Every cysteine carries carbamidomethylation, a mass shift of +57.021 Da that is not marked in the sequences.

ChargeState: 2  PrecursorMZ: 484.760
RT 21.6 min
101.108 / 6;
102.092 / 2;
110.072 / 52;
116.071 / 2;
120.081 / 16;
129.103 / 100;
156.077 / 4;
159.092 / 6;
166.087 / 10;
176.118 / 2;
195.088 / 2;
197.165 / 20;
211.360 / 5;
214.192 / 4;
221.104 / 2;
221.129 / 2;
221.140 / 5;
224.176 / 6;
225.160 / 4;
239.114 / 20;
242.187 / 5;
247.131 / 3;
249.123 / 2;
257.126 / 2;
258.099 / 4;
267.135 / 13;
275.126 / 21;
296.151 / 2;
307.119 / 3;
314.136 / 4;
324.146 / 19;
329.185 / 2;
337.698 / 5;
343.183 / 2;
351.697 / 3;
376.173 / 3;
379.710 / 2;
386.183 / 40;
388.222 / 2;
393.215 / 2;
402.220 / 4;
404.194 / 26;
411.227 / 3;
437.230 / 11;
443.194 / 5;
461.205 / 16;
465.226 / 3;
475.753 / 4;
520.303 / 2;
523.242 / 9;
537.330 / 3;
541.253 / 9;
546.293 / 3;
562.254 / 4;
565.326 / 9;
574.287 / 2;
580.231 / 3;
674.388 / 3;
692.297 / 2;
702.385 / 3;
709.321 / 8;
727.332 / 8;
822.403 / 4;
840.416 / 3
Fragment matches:
166.087	y1 +F
267.135	y2 +T
404.194	y3 +H
541.253	y4 +H
727.332	y5 +W
840.416	y6 +I
242.187	b2 +KI
565.326	b4 +WH
702.385	b5 +H
351.697	b5^2
402.220	b6^2 +T
249.123	y2-18
386.183	y3-18
523.242	y4-18
709.321	y5-18
822.403	y6-18
224.176	b2-18
225.160	b2-17
343.183	b5-17^2
393.215	b6-18^2
101.108	a1
214.192	a2
537.330	a4
674.388	a5
475.753	parent-18^2
221.104	int HT-18
239.114	int HT
247.131	int HH-28
275.126	int HH
296.151	int WH-28
324.146	int WH
376.173	int HHT
437.230	int IWH
461.205	int WHH
562.254	int WHHT
574.287	int IWHH
110.072	Imm-H
120.081	Imm-F
159.092	Imm-W
Proposed peptide: KIWHHTF (prob. 0.99)
Modifications: none
Molecular formula: C48H65N13O9
Theoretical neutral mass: 967.5028 Da
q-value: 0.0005
Measured neutral mass: 967.505 Da
Termini: one end was not made by the enzyme
Residues whose order the peaks leave open: none

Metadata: Organism(s): Macrostomum lignano. Sample conditions: strain: DV1; material: tail tissue; extract: deglycosylated. Protease: Lys-N. The fragmentation method was HCD, and the measurements were made on Q Exactive.